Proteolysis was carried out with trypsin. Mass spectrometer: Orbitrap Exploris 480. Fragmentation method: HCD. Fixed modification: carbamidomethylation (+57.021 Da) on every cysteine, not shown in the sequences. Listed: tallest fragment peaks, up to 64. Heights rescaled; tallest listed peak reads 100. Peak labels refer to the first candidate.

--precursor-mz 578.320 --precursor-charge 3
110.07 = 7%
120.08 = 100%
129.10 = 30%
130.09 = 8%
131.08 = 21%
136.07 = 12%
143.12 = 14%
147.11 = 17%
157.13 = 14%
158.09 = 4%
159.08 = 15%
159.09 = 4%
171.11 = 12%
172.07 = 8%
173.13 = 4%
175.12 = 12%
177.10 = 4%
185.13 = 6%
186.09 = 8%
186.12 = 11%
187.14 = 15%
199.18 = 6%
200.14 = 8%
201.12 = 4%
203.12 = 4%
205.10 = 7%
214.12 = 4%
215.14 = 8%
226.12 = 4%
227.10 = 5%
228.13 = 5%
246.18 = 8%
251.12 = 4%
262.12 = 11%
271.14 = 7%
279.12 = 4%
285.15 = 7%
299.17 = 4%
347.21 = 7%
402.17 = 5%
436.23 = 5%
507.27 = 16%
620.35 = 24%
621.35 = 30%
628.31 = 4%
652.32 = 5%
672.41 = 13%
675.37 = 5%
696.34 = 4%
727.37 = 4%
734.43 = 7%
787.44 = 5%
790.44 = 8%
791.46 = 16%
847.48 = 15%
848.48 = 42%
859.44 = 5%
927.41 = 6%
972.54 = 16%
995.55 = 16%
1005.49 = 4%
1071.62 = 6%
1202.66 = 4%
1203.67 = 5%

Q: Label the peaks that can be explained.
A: 147.11 -> y_1, 246.18 -> y_2, 173.13 -> y_3^2+, 672.41 -> y_6, 787.44 -> y_7, 972.54 -> y_9, 1071.62 -> y_10, 1202.66 -> y_11, 675.37 -> y_12^2+, 171.11 -> b_2, 285.15 -> b_3, 129.10 -> y_1-18, 130.09 -> y_1-17, 143.12 -> a_2, 271.14 -> int GNV, 120.08 -> immonium F, 1203.67 -> y_11 M+1

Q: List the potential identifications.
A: LGNVFMVGKDPMVVVK
Reliability: 99%
Probable second peptide in the scan: SAFGGIIAFNR/2 at m/z 576.81, with 159.08 -> b_2, 175.12 -> y_1, 436.23 -> y_3, 507.27 -> y_4, 620.35 -> y_5, 847.48 -> y_8